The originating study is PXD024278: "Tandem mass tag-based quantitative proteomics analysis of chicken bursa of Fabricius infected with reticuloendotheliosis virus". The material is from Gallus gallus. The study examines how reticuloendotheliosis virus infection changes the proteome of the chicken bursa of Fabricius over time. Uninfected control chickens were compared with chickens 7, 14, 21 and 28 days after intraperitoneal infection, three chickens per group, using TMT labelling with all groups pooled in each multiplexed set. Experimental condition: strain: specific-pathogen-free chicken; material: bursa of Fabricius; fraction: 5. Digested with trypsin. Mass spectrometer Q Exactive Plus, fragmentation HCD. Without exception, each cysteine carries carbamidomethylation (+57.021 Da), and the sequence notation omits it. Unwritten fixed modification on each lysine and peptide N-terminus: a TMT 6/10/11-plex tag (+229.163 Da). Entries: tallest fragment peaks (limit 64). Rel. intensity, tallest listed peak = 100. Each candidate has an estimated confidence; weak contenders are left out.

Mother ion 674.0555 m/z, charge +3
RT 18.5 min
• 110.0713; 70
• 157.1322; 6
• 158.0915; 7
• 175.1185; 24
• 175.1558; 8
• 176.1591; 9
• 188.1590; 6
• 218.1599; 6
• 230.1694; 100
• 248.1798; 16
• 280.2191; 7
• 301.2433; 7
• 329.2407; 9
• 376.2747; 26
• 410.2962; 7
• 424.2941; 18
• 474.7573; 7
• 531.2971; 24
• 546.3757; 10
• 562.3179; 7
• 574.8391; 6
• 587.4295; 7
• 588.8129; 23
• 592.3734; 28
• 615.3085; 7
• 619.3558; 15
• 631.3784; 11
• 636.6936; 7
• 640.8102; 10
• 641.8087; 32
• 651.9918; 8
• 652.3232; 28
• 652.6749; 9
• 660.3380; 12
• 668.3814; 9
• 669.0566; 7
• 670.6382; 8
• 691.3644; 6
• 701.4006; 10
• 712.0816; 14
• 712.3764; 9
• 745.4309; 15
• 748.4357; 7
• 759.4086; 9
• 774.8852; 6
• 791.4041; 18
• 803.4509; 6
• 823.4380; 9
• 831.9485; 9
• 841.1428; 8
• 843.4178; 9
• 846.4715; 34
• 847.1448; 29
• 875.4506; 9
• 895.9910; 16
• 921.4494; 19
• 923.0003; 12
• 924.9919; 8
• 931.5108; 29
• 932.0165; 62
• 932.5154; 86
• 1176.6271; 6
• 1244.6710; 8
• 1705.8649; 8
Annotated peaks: cleaved tag = 230.1694, y11(2+) = 846.4715, y1 = 376.2747, b3 = 531.2971, y5 = 791.4041, y9(2+) = 745.4309, y3 = 619.3558, b4 = 660.3380, y7(2+) = 631.3784, b9(2+) = 701.4006, precursor-NH3(3+) = 668.3814, b5 = 759.4086, b1 = 329.2407, a1 = 301.2433, y6(2+) = 574.8391
Putative peptide: VSDEVLKGDENK (99%)
Mods: only the fixed ones | Precursor error: -0.5 ppm | Bonds covered: 8 of 11 | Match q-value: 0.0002 | Protein: Telomere-associated protein RIF1 (RIF1, E1C2U2) | Residues the ladder does not order: S2-D3, G8-D9, E10-N11